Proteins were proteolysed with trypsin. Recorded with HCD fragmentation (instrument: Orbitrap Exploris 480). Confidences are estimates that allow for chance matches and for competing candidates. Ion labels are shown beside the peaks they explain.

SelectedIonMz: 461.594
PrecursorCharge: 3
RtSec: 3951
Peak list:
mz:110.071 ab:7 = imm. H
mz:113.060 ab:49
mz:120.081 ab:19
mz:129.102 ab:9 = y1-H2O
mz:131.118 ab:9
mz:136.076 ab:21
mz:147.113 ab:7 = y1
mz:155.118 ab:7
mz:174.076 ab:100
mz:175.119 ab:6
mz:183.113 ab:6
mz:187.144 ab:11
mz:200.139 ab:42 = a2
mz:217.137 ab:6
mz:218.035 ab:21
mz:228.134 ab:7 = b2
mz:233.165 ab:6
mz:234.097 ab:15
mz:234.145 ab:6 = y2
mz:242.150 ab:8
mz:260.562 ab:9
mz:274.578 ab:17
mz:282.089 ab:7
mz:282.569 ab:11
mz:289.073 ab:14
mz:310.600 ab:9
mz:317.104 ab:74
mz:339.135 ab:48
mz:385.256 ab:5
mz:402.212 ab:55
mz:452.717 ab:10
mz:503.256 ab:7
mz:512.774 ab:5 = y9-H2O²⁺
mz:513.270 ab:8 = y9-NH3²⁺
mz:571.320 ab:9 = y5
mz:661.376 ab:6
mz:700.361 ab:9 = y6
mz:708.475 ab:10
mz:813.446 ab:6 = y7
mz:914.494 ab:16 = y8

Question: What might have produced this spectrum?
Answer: NILQTLESHLSK - 99%